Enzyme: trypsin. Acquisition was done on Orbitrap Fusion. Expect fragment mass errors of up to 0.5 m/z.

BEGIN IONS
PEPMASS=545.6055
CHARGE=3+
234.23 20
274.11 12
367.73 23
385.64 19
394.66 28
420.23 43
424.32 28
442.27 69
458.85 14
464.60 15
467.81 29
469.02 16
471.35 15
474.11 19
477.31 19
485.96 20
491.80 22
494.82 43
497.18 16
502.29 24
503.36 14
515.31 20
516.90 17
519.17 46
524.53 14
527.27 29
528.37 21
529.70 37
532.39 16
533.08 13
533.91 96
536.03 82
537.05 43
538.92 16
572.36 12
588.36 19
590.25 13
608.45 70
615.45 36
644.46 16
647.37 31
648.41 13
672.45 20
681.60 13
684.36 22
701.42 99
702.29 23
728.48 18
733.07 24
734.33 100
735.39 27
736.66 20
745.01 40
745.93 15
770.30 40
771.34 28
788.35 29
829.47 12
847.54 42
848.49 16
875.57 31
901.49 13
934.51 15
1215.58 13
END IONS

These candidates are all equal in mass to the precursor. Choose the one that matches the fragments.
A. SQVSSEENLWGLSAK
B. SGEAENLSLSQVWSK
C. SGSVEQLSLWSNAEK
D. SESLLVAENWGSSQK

B fits best.

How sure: 0.99
Peak identities: y2 at 234.23, y3 at 420.23, y4 at 519.17, y5 at 647.37, y6 at 734.33, y6^2 at 367.73, y7 at 847.54, y7^2 at 424.32, y8 at 934.51, y8^2 at 467.81, y9^2 at 524.53, y12^2 at 681.60, b3 at 274.11, b5 at 474.11, b6 at 588.36, b8 at 788.35, b8^2 at 394.66, b9 at 901.49, b10^2 at 494.82, b12 at 1215.58, b12^2 at 608.45, b14^2 at 745.01, y4-NH3 at 502.29, b8-H2O^2 at 385.64, b9-H2O^2 at 442.27, b10-H2O^2 at 485.96, b7 or b13^2 at 701.42, y5+i at 648.41, y6+i at 735.39, y7+i at 848.49